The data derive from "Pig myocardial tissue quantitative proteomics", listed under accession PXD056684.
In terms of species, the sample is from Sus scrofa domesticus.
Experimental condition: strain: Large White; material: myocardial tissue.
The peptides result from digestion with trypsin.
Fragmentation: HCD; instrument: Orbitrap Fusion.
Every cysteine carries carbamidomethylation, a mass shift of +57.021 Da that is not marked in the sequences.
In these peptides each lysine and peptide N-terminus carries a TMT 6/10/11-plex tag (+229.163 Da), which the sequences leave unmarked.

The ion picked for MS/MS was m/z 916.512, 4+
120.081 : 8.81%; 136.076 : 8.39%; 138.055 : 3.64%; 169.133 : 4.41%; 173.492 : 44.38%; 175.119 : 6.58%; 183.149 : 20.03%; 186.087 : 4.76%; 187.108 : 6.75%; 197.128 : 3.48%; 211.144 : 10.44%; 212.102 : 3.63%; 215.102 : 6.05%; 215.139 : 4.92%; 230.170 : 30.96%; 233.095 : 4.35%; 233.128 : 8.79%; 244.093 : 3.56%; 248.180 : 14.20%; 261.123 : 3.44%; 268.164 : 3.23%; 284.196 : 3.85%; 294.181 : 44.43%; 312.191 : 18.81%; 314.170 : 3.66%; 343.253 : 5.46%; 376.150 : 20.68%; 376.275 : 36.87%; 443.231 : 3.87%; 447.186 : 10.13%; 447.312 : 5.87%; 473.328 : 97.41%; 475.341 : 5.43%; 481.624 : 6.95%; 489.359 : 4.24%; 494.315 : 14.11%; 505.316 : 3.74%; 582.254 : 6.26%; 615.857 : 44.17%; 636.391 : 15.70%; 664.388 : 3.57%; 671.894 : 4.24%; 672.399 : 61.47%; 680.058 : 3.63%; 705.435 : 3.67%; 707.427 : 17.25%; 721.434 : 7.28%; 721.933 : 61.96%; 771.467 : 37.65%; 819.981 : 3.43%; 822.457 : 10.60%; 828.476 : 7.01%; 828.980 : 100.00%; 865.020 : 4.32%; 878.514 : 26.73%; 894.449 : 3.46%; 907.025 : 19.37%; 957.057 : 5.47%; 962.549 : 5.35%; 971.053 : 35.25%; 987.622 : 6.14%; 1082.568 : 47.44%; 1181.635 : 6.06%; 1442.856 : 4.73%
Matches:
1. IKTADQDLVVDVGQPLTMVVPYDAYPK (99%)
PTMs: only the fixed ones
Elemental formula: C159[13C]12H275N34[15N]3O48S
Observed mass: 3662.019 Da
Ion assignments: immonium Y at 136.076, internal VP-CO at 169.133, internal PL-CO at 183.149, internal GQ at 186.087, internal VD-CO at 187.108, internal VP at 197.128, internal PL at 211.144, internal VD at 215.102, internal LT at 215.139, whole tag at 230.170, internal TM at 233.095, internal PY-CO at 233.128, internal DQ at 244.093, internal PY at 261.123, internal PLT-H2O at 294.181, internal PLT at 312.191, internal VVD at 314.170, b1 at 343.253, internal PYD at 376.150, y1 at 376.275, internal PLTM at 443.231, internal PYDA at 447.186, y2 at 473.328, b5++ at 494.315, b7++ at 615.857, y3 at 636.391, b8++ at 672.399, y4 at 707.427, b9++ at 721.933, b10++ at 771.467, b11-H2O++ at 819.981, y5 at 822.457, b11++ at 828.980, b12++ at 878.514, b13++ at 907.025, b14-NH3++ at 962.549, b14++ at 971.053, b5 at 987.622, y7 at 1082.568, y8 at 1181.635, b9 at 1442.856